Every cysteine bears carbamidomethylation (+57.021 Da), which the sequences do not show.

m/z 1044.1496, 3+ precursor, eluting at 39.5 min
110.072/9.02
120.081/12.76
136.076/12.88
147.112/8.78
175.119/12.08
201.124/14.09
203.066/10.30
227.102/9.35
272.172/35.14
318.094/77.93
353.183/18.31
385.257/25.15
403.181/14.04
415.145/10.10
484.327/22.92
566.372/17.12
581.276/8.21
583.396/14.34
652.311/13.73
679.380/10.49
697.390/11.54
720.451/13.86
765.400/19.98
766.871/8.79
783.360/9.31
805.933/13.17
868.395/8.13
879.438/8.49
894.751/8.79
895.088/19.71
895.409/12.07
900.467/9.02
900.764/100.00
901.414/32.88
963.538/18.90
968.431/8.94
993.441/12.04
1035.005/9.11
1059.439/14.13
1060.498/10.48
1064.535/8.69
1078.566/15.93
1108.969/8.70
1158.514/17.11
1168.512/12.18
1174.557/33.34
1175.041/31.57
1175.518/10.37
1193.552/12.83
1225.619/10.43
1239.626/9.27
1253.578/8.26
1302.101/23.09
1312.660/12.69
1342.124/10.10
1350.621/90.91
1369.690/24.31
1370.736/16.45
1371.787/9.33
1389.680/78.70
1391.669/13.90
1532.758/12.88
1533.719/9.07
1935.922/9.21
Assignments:
y24++: 1350.621
b3: 318.094
y2: 272.172
y20++: 1174.557
y3: 385.257
y12: 1369.690
y23++: 1302.101
y4: 484.327
y8: 963.538
internal-PPSA: 353.183
y5-NH3: 566.372
y9: 1078.566
y5: 583.396
y6: 720.451
imm. Y: 136.076
y13: 1532.758
imm. F: 120.081
y11: 1312.660
y1: 175.119
b10-H2O: 993.441
y18++: 1060.498
y10: 1225.619
b2: 203.066
y24-NH3++: 1342.124
b8: 783.360
imm. H: 110.072
y16++: 968.431
y13++: 766.871
y22++: 1253.578
internal-PPSAPM: 581.276
Best match: SDDIPPSAPMAINCEYGSFDNEHVVLPR
Conf.: 0.99
PTMs: only the fixed ones; Monoisotopic mass: 3129.4172 Da; Intensity explained: 50%; Bonds covered: 20 of 27; Species: Saccharomyces cerevisiae; Precursor neutral mass: 3129.427 Da

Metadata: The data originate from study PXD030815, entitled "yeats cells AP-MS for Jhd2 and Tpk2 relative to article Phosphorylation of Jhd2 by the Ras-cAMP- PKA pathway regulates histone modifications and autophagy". The sample under study is from Saccharomyces cerevisiae. Conditions of this sample: material: affinity-purified protein complexes from cell lysate; medium: YPD rich medium; time: grown to OD600 1.0; extract: anti-FLAG or IgG bead affinity purification, on-bead trypsin digest. Digestion of the proteins employed trypsin. Fragment spectra were generated by HCD and measured on Q Exactive HF.